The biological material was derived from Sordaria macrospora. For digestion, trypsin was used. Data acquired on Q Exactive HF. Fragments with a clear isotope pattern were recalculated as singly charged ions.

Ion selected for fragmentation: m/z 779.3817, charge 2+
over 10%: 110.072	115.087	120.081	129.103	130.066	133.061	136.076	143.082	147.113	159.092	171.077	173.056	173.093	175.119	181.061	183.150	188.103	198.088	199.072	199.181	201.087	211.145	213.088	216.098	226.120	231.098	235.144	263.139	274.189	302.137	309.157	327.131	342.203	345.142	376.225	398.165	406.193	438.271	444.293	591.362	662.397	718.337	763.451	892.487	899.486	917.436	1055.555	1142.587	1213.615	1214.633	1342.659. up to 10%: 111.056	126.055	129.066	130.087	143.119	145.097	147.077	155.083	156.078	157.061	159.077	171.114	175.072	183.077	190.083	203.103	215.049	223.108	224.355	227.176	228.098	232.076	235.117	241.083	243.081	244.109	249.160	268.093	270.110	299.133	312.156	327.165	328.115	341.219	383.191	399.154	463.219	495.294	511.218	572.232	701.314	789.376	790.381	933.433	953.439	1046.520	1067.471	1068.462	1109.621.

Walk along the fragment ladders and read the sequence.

Precursor m/z 779.3817 at 2+ works out to 1556.749 Da neutral mass.

Beginning at water plus a proton (19.018), read the y ions from the C-terminus:
y1 175.119: +156.101 = R
y2 274.189: +99.070 = V
y4 444.293: +170.104 = perhaps A + V, or G + L/I (order unknown)
y5 591.362: +147.069 = F
y6 662.397: +71.035 = A
y7 763.451: +101.054 = T
y8 892.487: +129.036 = E
y9 1055.555: +163.068 = Y
y10 1142.587: +87.032 = S
y11 1213.615: +71.028 = A
y12 1342.659: +129.044 = E
What remains between the final y ion and the whole peptide (MH+)? 215.10 = perhaps N + T, or Q + S (order unknown)

b-ion series, N-terminus onward, starting at 1.007 (a proton):
b2 216.098: +215.091 = perhaps N + T, or Q + S (order unknown)
b3 345.142: +129.044 = E

So far the sequence reads [gap 215.091]EASYETAF[gap 170.104]VR, with masses in place of the unread parts.

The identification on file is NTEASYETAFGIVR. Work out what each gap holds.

- NT: calculated 215.091, observed 215.091
- GI: calculated 170.106, observed 170.104
Whole peptide: calculated 1556.747 Da, measured 1556.749.

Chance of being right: 99%
Fragment assignments: 120.081 imm. F | 136.076 imm. Y | 143.119 internal GI-CO | 145.097 internal TA-CO | 155.083 internal TA-H2O | 159.077 internal AS | 171.114 internal GI | 173.093 internal TA | 175.119 y(1) | 183.077 internal EA-H2O | 188.103 a(2) | 198.088 b(2)-H2O | 199.072 b(2)-NH3 | 201.087 internal EA | 203.103 internal TE-CO | 213.088 internal TE-H2O | 216.098 b(2) | 231.098 internal TE | 274.189 y(2) | 302.137 internal TEA | 327.131 b(3)-H2O | 328.115 b(3)-NH3 | 345.142 b(3) | 398.165 b(4)-H2O | 399.154 b(4)-NH3 | 444.293 y(4) | 591.362 y(5) | 662.397 y(6) | 763.451 y(7) | 892.487 y(8) | 1055.555 y(9) | 1142.587 y(10) | 1213.615 y(11) | 1342.659 y(12)